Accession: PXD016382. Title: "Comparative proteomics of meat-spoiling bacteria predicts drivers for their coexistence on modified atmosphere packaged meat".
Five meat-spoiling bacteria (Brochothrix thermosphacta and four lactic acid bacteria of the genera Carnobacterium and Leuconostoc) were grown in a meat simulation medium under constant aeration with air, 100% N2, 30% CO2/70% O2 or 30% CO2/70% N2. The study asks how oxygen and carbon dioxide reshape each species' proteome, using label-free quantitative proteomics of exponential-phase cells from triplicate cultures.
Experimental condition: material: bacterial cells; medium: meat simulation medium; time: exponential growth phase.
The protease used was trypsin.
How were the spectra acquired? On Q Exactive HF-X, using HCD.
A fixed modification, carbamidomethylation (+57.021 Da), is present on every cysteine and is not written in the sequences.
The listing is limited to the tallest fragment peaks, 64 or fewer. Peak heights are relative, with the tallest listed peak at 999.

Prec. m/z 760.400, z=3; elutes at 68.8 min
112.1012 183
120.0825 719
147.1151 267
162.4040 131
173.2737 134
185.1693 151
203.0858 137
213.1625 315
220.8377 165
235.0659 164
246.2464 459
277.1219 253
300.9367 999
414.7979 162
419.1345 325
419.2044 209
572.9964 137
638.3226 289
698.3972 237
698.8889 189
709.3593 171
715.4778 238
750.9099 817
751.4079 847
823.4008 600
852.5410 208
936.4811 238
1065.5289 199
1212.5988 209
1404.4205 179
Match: LVIWNGPMGVFELNAFADGTK
ID confidence: 90%
Chemical formula: C106H159N25O29S
Calculated monoisotopic mass: 2278.1456 Da
Share of listed intensity explained: 34%
Species: Brochothrix thermosphacta
Stretches of unproven order: L1-V2, I3-V10, F16-T20
Labelled peaks:
120.0825	imm(F)
147.1151	y1
185.1693	a2
213.1625	b2
638.3226	y6
709.3593	y7
823.4008	y8
936.4811	y9
1065.5289	y10
1212.5988	y11